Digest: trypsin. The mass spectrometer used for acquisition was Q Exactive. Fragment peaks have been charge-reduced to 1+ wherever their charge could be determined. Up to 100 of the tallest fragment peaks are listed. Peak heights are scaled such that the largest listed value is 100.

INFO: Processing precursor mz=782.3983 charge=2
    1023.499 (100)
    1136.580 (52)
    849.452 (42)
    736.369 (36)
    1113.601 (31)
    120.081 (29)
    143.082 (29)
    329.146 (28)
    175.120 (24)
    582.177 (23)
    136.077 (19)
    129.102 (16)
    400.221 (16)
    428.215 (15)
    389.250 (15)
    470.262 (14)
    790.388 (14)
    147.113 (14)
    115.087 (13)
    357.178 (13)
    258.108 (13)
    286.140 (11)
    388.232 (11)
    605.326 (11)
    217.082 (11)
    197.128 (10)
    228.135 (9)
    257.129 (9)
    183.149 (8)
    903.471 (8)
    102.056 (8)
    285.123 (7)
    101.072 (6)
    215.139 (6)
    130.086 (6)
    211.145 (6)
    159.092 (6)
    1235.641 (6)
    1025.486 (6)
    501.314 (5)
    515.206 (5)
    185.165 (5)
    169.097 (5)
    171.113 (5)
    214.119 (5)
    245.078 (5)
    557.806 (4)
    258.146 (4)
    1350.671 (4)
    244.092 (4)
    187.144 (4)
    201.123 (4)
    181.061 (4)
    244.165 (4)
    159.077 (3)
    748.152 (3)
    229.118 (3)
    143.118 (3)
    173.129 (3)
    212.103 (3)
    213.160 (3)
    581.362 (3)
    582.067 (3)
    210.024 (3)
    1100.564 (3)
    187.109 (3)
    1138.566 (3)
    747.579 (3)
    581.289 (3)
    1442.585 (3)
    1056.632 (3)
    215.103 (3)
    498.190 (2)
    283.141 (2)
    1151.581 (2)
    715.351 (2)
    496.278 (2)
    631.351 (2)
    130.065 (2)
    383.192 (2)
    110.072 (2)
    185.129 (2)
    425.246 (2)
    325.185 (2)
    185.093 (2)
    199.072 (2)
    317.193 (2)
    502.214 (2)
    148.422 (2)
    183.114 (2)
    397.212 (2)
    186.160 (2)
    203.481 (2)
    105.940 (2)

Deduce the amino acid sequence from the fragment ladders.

Since the precursor at m/z 782.3983 has charge 2+, its neutral mass is 1562.782 Da.

The y ladder begins at 19.018 (water plus a proton) and is read from the C-terminus:
y1 175.120: +156.102 = R
y3 389.250: +214.130 = a mass that would fit L/I + T
y5 605.326: +216.076 = a mass that would fit D + T, or E + S
y6 736.369: +131.043 = M
y7 849.452: +113.083 = L/I
y 1023.499: +174.047 = possibly S + S
y 1136.580: +113.081 = L/I
y 1235.641: +99.061 = V
y 1350.671: +115.030 = D
Remainder from the last y ion to MH+: 213.12 = a mass that would fit G + R, or N + V

With a proton (1.007) as the starting point, the b ladder from the N-terminus reads:
b2 143.082: +142.075 = possibly A + A
b3 214.119: +71.037 = A
b4 329.146: +115.027 = D
b5 428.215: +99.069 = V
b7 715.351: +287.136 = a mass that would fit M + R, or T + W

These singly charged ions give only part of the sequence: <142.075>ADVL<174.047>LM<216.076><214.130>R. I and L are not distinguished.

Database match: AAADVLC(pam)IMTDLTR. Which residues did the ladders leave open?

142.075 = AA (calculated 142.074)
174.047 = C(pam) (calculated 174.046)
216.076 = TD (calculated 216.075)
214.130 = LT (calculated 214.132)
Its calculated mass is 1562.780 Da, and the precursor gives 1562.782.

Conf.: fairly confident, 90%
Matched peaks:
* 115.087 = a2
* 143.082 = b2
* 175.120 = y1
* 185.165 = internal VL-CO
* 187.109 = internal DV-CO
* 187.144 = internal LT-CO
* 197.128 = internal LT-H2O
* 199.072 = internal TD-H2O
* 201.123 = internal DL-CO
* 213.160 = internal VL
* 214.119 = b3
* 215.103 = internal DV
* 215.139 = internal LT
* 217.082 = internal TD
* 229.118 = internal DL
* 258.108 = internal AAD
* 286.140 = internal ADV
* 329.146 = b4
* 357.178 = internal AADV
* 389.250 = y3
* 400.221 = a5
* 428.215 = b5
* 605.326 = y5
* 715.351 = b7
* 736.369 = y6
* 849.452 = y7
* 1023.499 = y8
* 1136.580 = y9
* 1235.641 = y10
* 1350.671 = y11